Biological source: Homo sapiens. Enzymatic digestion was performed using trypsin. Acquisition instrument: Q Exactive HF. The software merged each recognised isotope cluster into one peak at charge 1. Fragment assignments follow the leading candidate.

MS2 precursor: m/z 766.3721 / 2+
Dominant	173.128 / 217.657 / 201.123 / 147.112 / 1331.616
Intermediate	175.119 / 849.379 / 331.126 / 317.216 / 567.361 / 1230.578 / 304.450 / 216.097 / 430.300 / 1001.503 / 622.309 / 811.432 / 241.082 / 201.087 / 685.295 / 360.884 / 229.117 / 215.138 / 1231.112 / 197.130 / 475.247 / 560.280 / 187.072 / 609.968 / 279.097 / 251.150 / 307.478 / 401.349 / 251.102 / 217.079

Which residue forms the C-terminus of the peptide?
It is lysine (K).

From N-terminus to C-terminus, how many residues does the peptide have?
The peptide has 13 residues.

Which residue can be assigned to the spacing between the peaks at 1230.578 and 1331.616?
Spacing 101.038 -> threonine (T), residue mass 101.048.

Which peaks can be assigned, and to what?
y1 +K 147.112
y3 +AV 317.216
y4 +L 430.300
y5 +H 567.361
y7 +ED 811.432
y8 +W[Trp->Kynurenin] 1001.503
y10 +ND 1230.578
y11 +T 1331.616
b2 +SL 201.123
a2 173.128
int LT-H2O 197.130
int LT 215.138
int TN 216.097
int HL 251.150
int TND 331.126

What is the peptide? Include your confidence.
SLTNDW[Trp->Kynurenin]EDHLAVK 90%

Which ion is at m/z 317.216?
The peak at m/z 317.216 is y3: the last 3 residues (AVK), charge 1+.

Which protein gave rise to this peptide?
Heat shock protein HSP 90-alpha (HSP90AA1, P07900), residues 315 to 327 (shared; other genes: 1).

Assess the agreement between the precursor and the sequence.
Referenced to the computed m/z of 766.3730, the error is -1.2 ppm.